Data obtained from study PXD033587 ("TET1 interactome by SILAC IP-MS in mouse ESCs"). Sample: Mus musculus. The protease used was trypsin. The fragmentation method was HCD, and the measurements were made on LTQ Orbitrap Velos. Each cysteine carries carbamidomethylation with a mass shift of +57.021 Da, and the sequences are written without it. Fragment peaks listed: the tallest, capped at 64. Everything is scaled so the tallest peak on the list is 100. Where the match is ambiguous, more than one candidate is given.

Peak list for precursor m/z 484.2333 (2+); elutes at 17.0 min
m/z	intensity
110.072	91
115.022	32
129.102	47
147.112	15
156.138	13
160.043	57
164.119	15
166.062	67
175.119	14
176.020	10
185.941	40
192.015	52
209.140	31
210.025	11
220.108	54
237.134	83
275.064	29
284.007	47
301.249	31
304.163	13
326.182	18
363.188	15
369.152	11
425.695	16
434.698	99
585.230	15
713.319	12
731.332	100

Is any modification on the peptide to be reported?
No reportable modification.

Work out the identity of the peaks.
110.072 → Imm-H
129.102 → y1-H2O
147.112 → y1
209.140 → a2
237.134 → b2
363.188 → y3
369.152 → HGSS internal
425.695 → y8-H2O++
434.698 → y8++
713.319 → y7-H2O
731.332 → y7

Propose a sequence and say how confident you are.
VHGSSHSEK
Certainty: high, 98%
Could also be: none in contention

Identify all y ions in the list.
y1, y3, y7 and y8.

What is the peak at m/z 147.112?
The peak at m/z 147.112 is the ion y1, which here means the last residue (K), charge 1+.

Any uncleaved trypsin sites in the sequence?
Missed cleavages: none.

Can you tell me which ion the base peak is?
m/z 731.332 is labelled y7, which refers to the last 7 residues (GSSHSEK), charge 1+.